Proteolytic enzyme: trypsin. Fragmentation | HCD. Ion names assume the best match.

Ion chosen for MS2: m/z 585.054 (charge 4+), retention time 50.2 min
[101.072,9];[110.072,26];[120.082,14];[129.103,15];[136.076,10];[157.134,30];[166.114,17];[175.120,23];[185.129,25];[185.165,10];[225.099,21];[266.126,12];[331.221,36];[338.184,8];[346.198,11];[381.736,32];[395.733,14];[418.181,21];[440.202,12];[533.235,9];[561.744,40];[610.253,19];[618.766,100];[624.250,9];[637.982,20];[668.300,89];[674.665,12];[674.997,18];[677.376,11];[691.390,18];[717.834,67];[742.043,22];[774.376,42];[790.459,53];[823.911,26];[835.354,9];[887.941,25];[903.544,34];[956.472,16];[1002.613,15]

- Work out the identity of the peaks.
    618.77 y11++
  668.30 y12++
  717.83 y13++
  790.46 b7
  774.38 y14++
  561.74 y10++
  331.22 y2
  903.54 b8
  157.13 a2
  823.91 y15++
  110.07 imm. H
  887.94 y16++
  185.13 b2
  175.12 y1
  742.04 y20+++
  637.98 y17+++
  610.25 y11-NH3++
  691.39 b6
  166.11 y2++
  956.47 y17++
  1002.61 b9
  395.73 b7++
  266.13 internal-QH
  440.20 y7++
  346.20 b6++
  101.07 imm. Q
  533.24 y9++

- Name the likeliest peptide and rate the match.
  IAIQHQVLVVNGGEC[Carbamidomethyl]MAADRR (confidence 99%)